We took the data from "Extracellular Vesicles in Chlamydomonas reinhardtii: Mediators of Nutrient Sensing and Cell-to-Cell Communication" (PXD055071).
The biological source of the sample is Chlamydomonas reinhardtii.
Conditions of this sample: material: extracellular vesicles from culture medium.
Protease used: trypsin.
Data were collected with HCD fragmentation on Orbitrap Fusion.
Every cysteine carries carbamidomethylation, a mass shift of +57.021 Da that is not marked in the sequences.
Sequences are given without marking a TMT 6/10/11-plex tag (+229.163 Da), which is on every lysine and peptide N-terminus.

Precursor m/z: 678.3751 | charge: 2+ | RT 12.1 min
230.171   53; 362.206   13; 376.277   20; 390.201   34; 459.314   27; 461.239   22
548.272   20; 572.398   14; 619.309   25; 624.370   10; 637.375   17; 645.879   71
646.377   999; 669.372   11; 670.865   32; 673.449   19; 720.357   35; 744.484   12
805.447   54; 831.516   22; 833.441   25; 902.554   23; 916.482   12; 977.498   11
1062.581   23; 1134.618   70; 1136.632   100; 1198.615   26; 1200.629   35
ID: CASATIM(ox)K [90%]
Modifications: oxidation on M7
Theoretical neutral mass: 1354.7354 Da
Error: +0.2 ppm
Intensity explained: 78%
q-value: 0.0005
Order not shown by the fragments: none
Ions assigned: [(376.277, "y1"), (390.201, "b1"), (461.239, "b2"), (548.272, "b3"), (619.309, "b4"), (720.357, "b5"), (833.441, "b6"), (459.314, "y2-CH4SO"), (572.398, "y3-CH4SO"), (673.449, "y4-CH4SO"), (744.484, "y5-CH4SO"), (831.516, "y6-CH4SO"), (902.554, "y7-CH4SO"), (916.482, "b7-CH4SO"), (362.206, "a1"), (805.447, "a6"), (646.377, "parent-CH4SO 2+"), (669.372, "parent-H2O 2+"), (230.171, "whole tag")]